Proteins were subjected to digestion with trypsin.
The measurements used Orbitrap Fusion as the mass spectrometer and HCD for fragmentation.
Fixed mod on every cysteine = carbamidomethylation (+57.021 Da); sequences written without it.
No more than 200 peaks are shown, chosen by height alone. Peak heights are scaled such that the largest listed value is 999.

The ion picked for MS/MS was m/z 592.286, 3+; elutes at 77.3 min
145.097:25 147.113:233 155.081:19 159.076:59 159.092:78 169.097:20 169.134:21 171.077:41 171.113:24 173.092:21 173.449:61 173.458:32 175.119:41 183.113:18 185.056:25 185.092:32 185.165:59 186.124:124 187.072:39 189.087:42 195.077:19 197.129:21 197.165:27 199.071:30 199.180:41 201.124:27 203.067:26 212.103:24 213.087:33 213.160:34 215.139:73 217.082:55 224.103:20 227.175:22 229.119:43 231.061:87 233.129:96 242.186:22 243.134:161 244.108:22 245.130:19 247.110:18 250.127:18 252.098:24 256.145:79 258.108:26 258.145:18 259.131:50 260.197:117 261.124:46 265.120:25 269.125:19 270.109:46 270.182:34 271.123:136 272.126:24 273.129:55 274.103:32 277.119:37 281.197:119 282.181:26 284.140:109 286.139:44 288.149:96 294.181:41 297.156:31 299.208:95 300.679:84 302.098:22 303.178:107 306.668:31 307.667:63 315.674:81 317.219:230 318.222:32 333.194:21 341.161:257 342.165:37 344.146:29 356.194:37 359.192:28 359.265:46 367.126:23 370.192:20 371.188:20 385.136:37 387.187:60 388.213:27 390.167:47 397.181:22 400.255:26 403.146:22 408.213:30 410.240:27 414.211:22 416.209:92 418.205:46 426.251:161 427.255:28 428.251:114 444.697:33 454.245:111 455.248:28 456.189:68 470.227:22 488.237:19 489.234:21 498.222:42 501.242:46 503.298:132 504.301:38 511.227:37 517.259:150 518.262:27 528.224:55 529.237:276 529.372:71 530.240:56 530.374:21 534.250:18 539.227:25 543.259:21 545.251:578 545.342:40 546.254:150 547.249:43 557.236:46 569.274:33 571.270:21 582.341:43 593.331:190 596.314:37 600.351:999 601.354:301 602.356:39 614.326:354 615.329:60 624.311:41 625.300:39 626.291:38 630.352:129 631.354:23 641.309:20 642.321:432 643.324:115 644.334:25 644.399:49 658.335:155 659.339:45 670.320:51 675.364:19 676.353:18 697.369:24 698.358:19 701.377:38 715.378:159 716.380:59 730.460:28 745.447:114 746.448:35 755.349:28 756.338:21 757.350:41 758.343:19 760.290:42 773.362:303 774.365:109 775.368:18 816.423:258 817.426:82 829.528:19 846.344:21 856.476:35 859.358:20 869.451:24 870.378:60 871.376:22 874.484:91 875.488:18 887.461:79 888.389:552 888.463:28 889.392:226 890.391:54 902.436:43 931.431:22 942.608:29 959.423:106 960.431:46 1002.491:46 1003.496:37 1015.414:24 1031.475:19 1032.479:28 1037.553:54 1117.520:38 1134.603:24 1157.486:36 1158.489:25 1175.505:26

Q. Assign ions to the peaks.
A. 145.097 internal-AT-CO | 147.113 y1 | 155.081 internal-AT-H2O | 159.076 internal-DA-CO | 159.092 immonium W | 171.113 internal-GI | 173.092 internal-AT | 185.092 internal-DP-CO | 187.072 internal-DA | 189.087 internal-TD-CO | 199.071 internal-TD-H2O | 201.124 internal-LD-CO | 203.067 internal-DD-CO | 213.087 internal-DP | 215.139 internal-EL-CO | 217.082 internal-TD | 229.119 internal-LD | 231.061 internal-DD | 242.186 y2-H2O | 243.134 internal-EL | 244.108 internal-WG | 256.145 internal-PW-CO | 258.108 internal-QE | 260.197 y2 | 271.123 b2-NH3 | 272.126 b2-NH3+i | 273.129 b4^2 | 284.140 internal-PW | 288.149 b2 | 299.208 y3-H2O | 300.679 y5^2 | 302.098 internal-DDA | 317.219 y3 | 318.222 y3+i | 341.161 internal-PWG | 342.165 internal-PWG+i | 344.146 internal-LDD | 387.187 b6^2 | 388.213 a3 | 403.146 internal-DDAT | 414.211 internal-RQE | 416.209 b3 | 444.697 b7^2 | 454.245 internal-PWGI | 455.248 internal-PWGI+i | 456.189 internal-DPWG | 503.298 y4 | 504.301 y4+i | 517.259 a4 | 518.262 a4+i | 528.224 b4-NH3 | 545.251 b4 | 546.254 b4+i | 600.351 y5 | 601.354 y5+i | 602.356 y5+2i | 641.309 b5-NH3 | 658.335 b5 | 659.339 b5+i | 697.369 y6-H2O | 698.358 y6-NH3 | 715.378 y6 | 716.380 y6+i | 755.349 b6-H2O | 756.338 b6-NH3 | 773.362 b6 | 774.365 b6+i | 775.368 b6+2i | 816.423 y7 | 817.426 y7+i | 869.451 y8-H2O | 870.378 b7-H2O | 871.376 b7-H2O+i | 887.461 y8 | 888.389 b7 | 888.463 y8+i | 889.392 b7+i | 890.391 b7+2i | 931.431 a8 | 959.423 b8 | 960.431 b8+i | 1002.491 y9 | 1003.496 y9+i | 1117.520 y10 | 1157.486 b10-H2O | 1158.489 b10-H2O+i | 1175.505 b10

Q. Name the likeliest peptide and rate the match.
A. MRQELDDATDPWGIK [0.99]

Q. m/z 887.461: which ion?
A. At m/z 887.461: y8, corresponding to the last 8 residues (ATDPWGIK), charge 1+.

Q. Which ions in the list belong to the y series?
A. y1, y2, y3, y4, y5, y6, y7, y8, y9 and y10.

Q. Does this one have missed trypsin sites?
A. Total missed: 1 (after R2).

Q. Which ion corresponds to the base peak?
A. The ion observed at m/z 600.351 is y5. It represents the last 5 residues (PWGIK), charge 1+.